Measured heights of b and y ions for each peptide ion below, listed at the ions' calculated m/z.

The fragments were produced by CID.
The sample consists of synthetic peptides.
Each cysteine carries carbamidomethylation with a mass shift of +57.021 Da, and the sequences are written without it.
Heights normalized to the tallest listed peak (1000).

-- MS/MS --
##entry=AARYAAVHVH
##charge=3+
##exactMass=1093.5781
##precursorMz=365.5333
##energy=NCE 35
mz,Height,annotation
143.081,80,b2
156.077,310,y1
196.606,450,y3++
231.627,10,b4++
246.140,370,y4++
255.145,290,y2
267.145,160,b5++
281.658,260,y5++
299.183,110,b3
302.664,190,b6++
317.177,60,y6++
352.198,90,b7++
392.204,950,y3
398.709,50,y7++
420.727,450,b8++
462.246,150,b4
470.262,180,b9++
476.759,230,y8++
491.272,560,y4
512.278,260,y9++
533.283,430,b5
562.310,250,y5
604.320,1000,b6
633.347,30,y6
703.389,230,b7

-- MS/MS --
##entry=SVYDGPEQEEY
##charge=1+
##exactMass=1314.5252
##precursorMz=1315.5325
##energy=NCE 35
mz,Height,annotation
568.225,30,y4
748.315,70,b7
794.320,270,y6
851.342,550,y7
876.373,250,b8
966.369,350,y8
1005.416,420,b9
1129.432,1000,y9
1134.459,650,b10

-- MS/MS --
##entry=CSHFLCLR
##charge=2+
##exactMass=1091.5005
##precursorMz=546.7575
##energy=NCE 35
mz,Height,annotation
175.119,70,y1
248.070,40,b2
288.203,100,y2
354.697,10,y5++
385.129,70,b3
403.160,10,b6++
423.226,1000,y6++
448.234,170,y3
459.702,30,b7++
466.742,110,y7++
532.197,140,b4
561.318,290,y4
645.281,90,b5
708.386,440,y5
805.312,40,b6
845.445,150,y6
918.396,40,b7

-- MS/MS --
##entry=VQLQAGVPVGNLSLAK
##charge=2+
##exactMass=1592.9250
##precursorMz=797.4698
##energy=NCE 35
mz,Height,annotation
341.218,20,b3
418.266,20,y4
469.277,50,b4
540.314,60,b5
597.336,50,b6
627.364,10,y13++
683.906,120,y14++
696.404,450,b7
702.414,60,y7
892.525,40,b9
898.536,1000,y9
997.604,50,y10
1054.625,210,y11
1125.663,120,y12
1176.674,20,b12
1253.721,40,y13
1263.706,10,b13
1366.805,40,y14
1376.790,20,b14
1447.827,20,b15

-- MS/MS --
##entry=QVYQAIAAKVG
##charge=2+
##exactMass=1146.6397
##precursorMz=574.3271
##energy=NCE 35
mz,Height,annotation
175.108,30,y2
228.134,50,b2
303.203,190,y3
374.240,140,y4
379.232,10,y8++
391.198,30,b3
445.277,390,y5
460.764,110,y9++
487.277,170,b9++
510.298,50,y10++
519.256,60,b4
536.811,1000,b10++
558.361,140,y6
590.293,30,b5
629.398,120,y7
703.377,140,b6
757.457,190,y8
774.414,80,b7
845.452,290,b8
920.520,210,y9
973.547,150,b9

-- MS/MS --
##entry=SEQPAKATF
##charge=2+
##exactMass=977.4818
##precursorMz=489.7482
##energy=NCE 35
mz,Height,annotation
166.086,130,y1
217.082,190,b2
267.134,60,y2
338.171,100,y3
345.140,300,b3
381.711,310,y7++
407.209,70,b8++
466.266,70,y4
513.230,50,b5
537.303,20,y5
634.356,1000,y6
641.325,60,b6
712.362,80,b7
762.414,170,y7
813.410,300,b8

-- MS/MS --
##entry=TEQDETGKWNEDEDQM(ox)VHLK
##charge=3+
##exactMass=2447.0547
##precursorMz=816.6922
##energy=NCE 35
mz,Height,annotation
231.098,29,b2
260.197,59,y2
359.156,59,b3
386.213,44,y6++
397.256,147,y3
443.726,74,y7++
474.183,88,b4
496.324,132,y4
508.247,74,y8++
538.238,15,b9++
565.761,59,y9++
595.260,29,b10++
603.226,88,b5
630.282,74,y10++
643.360,191,y5
659.781,118,b11++
687.304,191,y11++
704.273,59,b6
717.294,88,b12++
761.295,59,b7
771.418,309,y6
780.343,221,y12++
781.816,147,b13++
839.329,59,b14++
844.391,132,y13++
872.902,485,y14++
886.445,235,y7
889.390,59,b8
903.358,29,b15++
923.425,618,y15++
976.876,44,b16++
987.947,382,y16++
1015.488,235,y8
1026.410,118,b17++
1045.460,1000,y17++
1075.469,147,b9
1094.940,368,b18++
1109.490,618,y18++
1130.515,309,y9
1151.482,338,b19++
1174.011,29,y19++
1189.512,103,b10
1259.557,74,y10
1318.555,59,b11
1373.600,29,y11
1433.582,59,b12
1559.679,15,y12
1562.624,29,b13
1677.651,44,b14

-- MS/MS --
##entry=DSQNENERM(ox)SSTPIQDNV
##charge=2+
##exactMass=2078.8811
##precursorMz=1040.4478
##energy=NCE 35
mz,Height,annotation
475.215,100,y4
574.210,10,b5
685.352,830,y6
688.253,10,b6
786.399,170,y7
803.344,20,b14++
817.296,40,b7
818.368,10,y14++
867.373,100,b15++
873.431,40,y8
875.389,50,y15++
924.887,60,b16++
939.418,40,y16++
960.463,50,y9
973.397,140,b8
981.908,140,b17++
982.934,70,y17++
1107.499,30,y10
1120.432,70,b9
1207.464,100,b10
1263.600,60,y11
1294.496,170,b11
1392.642,20,y12
1395.544,1000,b12
1506.685,40,y13
1605.681,180,b14
1733.740,20,b15

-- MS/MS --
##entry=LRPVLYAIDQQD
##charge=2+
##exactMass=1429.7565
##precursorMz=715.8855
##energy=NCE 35
mz,Height,annotation
262.103,120,y2
270.192,110,b2
367.245,10,b3
371.734,160,b6++
390.162,70,y3
407.253,20,b7++
463.795,40,b8++
466.314,120,b4
505.189,270,y4
521.308,50,b9++
579.398,400,b5
585.338,160,b10++
618.273,170,y5
649.367,660,b11++
659.344,100,y11++
689.310,330,y6
742.461,420,b6
813.498,350,b7
852.373,260,y7
926.582,1000,b8
965.457,90,y8
1041.609,330,b9
1161.579,340,y10
1169.668,300,b10

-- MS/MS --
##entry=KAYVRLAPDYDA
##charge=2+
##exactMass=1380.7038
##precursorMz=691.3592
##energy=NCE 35
mz,Height,annotation
368.145,40,y3
401.750,10,b7++
450.277,10,b8++
462.271,20,b4
483.172,20,y4
507.790,280,b9++
580.225,450,y5
589.322,250,b10++
618.372,40,b5
627.312,20,y11++
646.835,1000,b11++
651.262,80,y6
731.456,60,b6
802.493,660,b7
899.546,20,b8
920.447,60,y8
1014.573,140,b9
1019.516,40,y9
1177.636,30,b10
1182.579,100,y10
1253.616,130,y11

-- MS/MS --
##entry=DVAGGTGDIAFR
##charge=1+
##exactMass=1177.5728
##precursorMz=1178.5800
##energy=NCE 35
mz,Height,annotation
393.224,20,y3
506.309,490,y4
621.336,10,y5
678.357,20,y6
779.405,10,y7
786.363,10,b9
836.426,30,y8
893.448,50,y9
964.485,40,y10
1063.553,1000,y11

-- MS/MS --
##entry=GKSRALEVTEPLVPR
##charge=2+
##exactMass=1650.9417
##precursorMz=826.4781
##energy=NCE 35
mz,Height,annotation
272.172,80,y2
371.240,20,y3
429.257,50,b4
471.772,20,b9++
484.324,10,y4
500.294,10,b5
536.293,20,b10++
581.377,1000,y5
584.820,20,b11++
613.378,30,b6
641.362,30,b12++
690.404,80,y12++
710.420,40,y6
733.920,80,y13++
742.421,220,b7
797.967,70,y14++
811.467,110,y7
841.489,40,b8
910.536,320,y8
942.537,40,b9
1039.578,110,y9
1071.579,880,b10
1152.662,100,y10
1223.699,210,y11
1281.716,60,b12
1380.785,220,b13
1477.837,30,b14

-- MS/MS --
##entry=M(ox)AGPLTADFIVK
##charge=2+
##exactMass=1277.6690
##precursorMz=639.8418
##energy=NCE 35
mz,Height,annotation
219.080,270,b2
246.181,60,y2
276.101,130,b3
359.265,40,y3
486.238,150,b5
502.295,80,y9++
506.334,160,y4
530.805,310,y10++
566.324,20,y11++
587.286,90,b6
621.361,190,y5
658.323,30,b7
692.398,410,y6
773.350,80,b8
793.445,620,y7
906.529,90,y8
920.418,30,b9
1003.582,1000,y9
1033.502,90,b10
1060.604,710,y10
1131.641,50,y11
1132.571,130,b11